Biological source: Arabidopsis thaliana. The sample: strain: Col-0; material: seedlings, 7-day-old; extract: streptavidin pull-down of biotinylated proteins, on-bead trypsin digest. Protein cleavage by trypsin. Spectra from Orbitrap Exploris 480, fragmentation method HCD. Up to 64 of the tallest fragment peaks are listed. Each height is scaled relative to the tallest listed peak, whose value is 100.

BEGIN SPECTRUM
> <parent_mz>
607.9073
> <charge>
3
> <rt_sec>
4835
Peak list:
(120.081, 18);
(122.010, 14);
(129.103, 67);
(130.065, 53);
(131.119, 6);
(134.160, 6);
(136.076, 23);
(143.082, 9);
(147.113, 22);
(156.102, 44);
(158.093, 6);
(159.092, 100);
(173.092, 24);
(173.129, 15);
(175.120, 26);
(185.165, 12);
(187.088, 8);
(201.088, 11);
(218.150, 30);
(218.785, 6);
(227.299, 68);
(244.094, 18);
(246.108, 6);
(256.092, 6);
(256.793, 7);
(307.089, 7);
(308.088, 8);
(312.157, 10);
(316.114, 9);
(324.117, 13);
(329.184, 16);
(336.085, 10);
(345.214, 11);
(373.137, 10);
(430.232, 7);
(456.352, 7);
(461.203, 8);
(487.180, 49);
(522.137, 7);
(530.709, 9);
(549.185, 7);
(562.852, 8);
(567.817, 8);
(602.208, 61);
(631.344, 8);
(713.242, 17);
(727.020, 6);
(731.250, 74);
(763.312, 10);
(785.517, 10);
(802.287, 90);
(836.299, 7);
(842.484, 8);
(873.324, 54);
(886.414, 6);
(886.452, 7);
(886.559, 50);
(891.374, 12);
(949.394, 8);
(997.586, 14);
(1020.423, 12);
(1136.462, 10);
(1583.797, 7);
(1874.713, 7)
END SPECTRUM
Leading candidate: IKNEEC(+45.99)WAAEDYC(+45.99)R (prob. 98%)
PTMs: methylthio (MMTS) blocking on C6 and methylthio (MMTS) blocking on C13
Calculated mass: 1820.6990 Da
Precursor error: +0.6 ppm
Explained intensity: 51%
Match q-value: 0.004
Neutral mass: 1820.700 Da
Stretches of unproven order: I1-C6
Annotated peaks:
immonium W	159.09
y6	802.29
y5	731.25
y4	602.21
y7	873.32
y3	487.18
y1	175.12
internal AE-CO	173.09
immonium Y	136.08
y3 2+	244.09
y5-H2O	713.24
y2	324.12
b8	1020.42
internal AE	201.09
internal NEE	373.14
b6	763.31
internal C(+45.99)W	336.09
internal AED	316.11
internal AA	143.08
b7	949.39
internal C(+45.99)W-CO	308.09
internal NEEC(+45.99)	522.14
y2-NH3	307.09
y1-NH3	158.09